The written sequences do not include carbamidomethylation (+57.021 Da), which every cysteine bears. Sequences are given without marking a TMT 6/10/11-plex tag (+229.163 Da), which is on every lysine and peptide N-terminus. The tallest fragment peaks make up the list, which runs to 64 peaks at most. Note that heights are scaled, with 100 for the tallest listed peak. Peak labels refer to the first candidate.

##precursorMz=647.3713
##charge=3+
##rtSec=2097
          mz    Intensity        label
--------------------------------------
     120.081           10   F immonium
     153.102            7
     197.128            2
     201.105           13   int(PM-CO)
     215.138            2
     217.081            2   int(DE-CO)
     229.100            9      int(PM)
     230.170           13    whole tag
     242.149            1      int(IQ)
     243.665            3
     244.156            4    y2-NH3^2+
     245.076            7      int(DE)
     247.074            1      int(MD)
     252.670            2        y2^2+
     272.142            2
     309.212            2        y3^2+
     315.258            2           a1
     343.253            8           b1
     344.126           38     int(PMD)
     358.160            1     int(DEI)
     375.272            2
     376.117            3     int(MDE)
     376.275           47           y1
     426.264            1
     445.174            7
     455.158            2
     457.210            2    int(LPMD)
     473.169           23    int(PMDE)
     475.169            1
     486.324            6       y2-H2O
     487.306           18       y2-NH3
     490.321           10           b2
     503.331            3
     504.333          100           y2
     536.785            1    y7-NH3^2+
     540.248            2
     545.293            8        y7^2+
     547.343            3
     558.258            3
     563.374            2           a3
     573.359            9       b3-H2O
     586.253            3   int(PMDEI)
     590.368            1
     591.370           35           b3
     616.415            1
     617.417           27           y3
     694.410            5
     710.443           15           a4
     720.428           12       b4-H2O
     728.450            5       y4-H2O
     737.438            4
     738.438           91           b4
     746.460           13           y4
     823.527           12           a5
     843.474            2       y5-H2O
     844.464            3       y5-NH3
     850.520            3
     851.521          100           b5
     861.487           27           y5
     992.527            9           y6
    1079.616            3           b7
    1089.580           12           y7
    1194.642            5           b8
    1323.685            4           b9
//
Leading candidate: LFTFLPMDEIQK (99%)
Theoretical neutral mass: 1939.0895 Da | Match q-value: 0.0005 | Protein match: Tyrosine--tRNA ligase (CTHT_0059090, G0SD63) | Location: 361-372 | Order taken from the database: none

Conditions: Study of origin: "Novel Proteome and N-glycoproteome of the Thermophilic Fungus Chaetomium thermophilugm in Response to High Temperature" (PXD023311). Derived from Thermochaetoides thermophila. Sample details: strain: CGMCC 3.17990; material: mycelium; medium: CCM medium; time: 3 days growth; temperature: 30, 50 and 55 °C mixed in one TMT set; fraction: 16. Cleaved with trypsin. Mass spectrometer Q Exactive Plus, fragmentation HCD.